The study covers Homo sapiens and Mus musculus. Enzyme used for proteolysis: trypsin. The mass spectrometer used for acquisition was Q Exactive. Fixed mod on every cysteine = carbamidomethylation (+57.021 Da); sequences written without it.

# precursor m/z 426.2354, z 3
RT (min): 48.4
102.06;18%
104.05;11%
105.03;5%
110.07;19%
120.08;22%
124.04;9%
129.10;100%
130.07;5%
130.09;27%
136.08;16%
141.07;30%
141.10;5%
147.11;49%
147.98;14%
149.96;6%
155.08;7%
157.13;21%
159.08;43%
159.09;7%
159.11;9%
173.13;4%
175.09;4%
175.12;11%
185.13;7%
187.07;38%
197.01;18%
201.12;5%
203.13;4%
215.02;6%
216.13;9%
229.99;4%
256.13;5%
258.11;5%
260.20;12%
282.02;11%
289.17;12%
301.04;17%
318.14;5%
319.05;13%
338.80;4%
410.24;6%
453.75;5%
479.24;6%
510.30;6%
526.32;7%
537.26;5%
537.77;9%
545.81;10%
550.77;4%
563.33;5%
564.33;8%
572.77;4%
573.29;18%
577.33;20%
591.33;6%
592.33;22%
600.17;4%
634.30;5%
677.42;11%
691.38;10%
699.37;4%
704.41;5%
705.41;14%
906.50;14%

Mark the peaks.
- Imm-E, 102.06
- y1-H2O, 129.10
- y1-NH3, 130.09
- Imm-Y, 136.08
- y1, 147.11
- a2, 159.08
- b2, 187.07
- b3, 258.11
- y2, 260.20
- y5++, 289.17
- int(PGY), 318.14
- y7++, 410.24
- y8++, 453.75
- y9++, 510.30
- y10++, 545.81
- y5, 577.33
- y6, 691.38
- y8, 906.50

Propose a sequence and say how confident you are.
GEALSKNPGYIK - very strong